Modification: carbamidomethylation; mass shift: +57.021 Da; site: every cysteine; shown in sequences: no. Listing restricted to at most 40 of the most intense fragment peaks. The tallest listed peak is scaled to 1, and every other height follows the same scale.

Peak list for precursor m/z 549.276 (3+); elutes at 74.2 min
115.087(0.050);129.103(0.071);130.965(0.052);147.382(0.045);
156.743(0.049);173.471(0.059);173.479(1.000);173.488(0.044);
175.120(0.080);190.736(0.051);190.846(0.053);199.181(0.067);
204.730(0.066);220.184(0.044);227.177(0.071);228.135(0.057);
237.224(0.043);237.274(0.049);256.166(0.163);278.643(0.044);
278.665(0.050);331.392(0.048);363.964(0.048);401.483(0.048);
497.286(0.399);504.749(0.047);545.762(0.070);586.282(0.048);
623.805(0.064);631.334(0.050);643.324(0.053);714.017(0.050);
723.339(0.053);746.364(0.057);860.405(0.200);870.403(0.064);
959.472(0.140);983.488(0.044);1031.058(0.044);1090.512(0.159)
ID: LNATGVMVNDHTAFR
Confidence: 0.99
Elemental formula: C70H112N22O22S; Calculated mass: 1644.8042 Da; Backbone bonds with an ion: 8 of 14; Taxon: Nitratidesulfovibrio vulgaris; Neutral mass: 1644.806 Da; Residues whose order the peaks leave open: L1-N2, A3-T4, G5-V6, H11-F14
Peak identities:
* 175.120 = y1+
* 228.135 = b2+
* 545.762 = y9++
* 623.805 = y11++
* 631.334 = y5+
* 746.364 = y6+
* 860.405 = y7+
* 959.472 = y8+
* 1090.512 = y9+

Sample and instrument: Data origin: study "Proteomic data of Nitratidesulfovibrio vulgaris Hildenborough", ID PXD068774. Biological source: Nitratidesulfovibrio vulgaris str. Hildenborough. Conditions of this sample: strain: Hildenborough DSM 644; material: whole cell pellet; treatment: no sulfamethoxazole; dose: 0 µM; medium: hydrogen, acetate, sulfate; time: day 31, late stationary phase; extract: tryptic digest of crude extract. Protein cleavage by trypsin. Precursors were fragmented using HCD; instrument: Orbitrap Fusion.